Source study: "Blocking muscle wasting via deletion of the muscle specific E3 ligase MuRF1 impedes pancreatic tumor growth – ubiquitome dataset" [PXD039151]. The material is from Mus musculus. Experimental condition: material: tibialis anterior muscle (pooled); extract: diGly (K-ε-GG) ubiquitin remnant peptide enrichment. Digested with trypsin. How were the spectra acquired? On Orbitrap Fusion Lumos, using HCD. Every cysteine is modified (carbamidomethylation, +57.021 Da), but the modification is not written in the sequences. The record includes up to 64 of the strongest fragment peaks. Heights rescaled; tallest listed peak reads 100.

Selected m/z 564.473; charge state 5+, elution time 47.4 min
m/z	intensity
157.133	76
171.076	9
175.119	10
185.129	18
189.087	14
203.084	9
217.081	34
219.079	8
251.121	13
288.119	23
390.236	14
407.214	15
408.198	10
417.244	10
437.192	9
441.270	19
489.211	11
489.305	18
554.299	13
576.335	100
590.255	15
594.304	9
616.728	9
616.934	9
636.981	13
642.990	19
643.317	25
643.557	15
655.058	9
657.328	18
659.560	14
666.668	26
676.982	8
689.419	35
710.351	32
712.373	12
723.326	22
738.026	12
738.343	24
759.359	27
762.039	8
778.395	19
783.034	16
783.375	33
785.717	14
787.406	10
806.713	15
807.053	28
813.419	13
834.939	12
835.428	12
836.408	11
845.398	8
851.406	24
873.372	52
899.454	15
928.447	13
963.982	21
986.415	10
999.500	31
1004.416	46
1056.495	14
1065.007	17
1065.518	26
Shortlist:
1. AITDAAM(ox)MAEELK(gg)KEQDTSAHLER	moderate, 65%
2. AITDAAMM(ox)AEELK(gg)KEQDTSAHLER	very weak, 25%
3. AITDAAM(ox)MAEELKK(gg)EQDTSAHLER	very weak, 10%
These differ only in where the modification sits.
Measured neutral mass: 2817.329 Da
Fragment ions for the first candidate:
157.133	76	a2
171.076	9	unknown
175.119	10	y1
185.129	18	b2
189.087	14	unknown
203.084	9	unknown
217.081	34	unknown
219.079	8	unknown
251.121	13	unknown
288.119	23	TDA internal
390.236	14	unknown
407.214	15	y7^2+
408.198	10	unknown
417.244	10	y3
437.192	9	unknown
441.270	19	unknown
489.211	11	unknown
489.305	18	unknown
554.299	13	y4
576.335	100	unknown
590.255	15	unknown
594.304	9	unknown
616.728	9	unknown
616.934	9	unknown
636.981	13	unknown
642.990	19	y15^3+
643.317	25	unknown
643.557	15	unknown
655.058	9	unknown
657.328	18	y11^2+
659.560	14	unknown
666.668	26	y16^3+
676.982	8	unknown
689.419	35	unknown
710.351	32	y17^3+
712.373	12	y6
723.326	22	unknown
738.026	12	unknown
738.343	24	unknown
759.359	27	y18^3+
762.039	8	unknown
778.395	19	y12^2+
783.034	16	y19^3+
783.375	33	y19^3+ M+1
785.717	14	unknown
787.406	10	unknown
806.713	15	y20^3+
807.053	28	y20^3+ M+1
813.419	13	y7
834.939	12	y13^2+
835.428	12	unknown
836.408	11	unknown
845.398	8	unknown
851.406	24	unknown
873.372	52	unknown
899.454	15	y14^2+
928.447	13	y8
963.982	21	y15^2+
986.415	10	unknown
999.500	31	y16^2+
1004.416	46	unknown
1056.495	14	y9
1065.007	17	y17^2+
1065.518	26	y17^2+ M+1
Probably co-isolated: TSYHTPADMLSVTAAK, 3+, precursor 564.95. Ions: b2 189.087, y4 390.236, b4 489.211, y5 489.305, y6 576.335, b5 590.255, y7 689.419, b8 873.372, b9 1004.416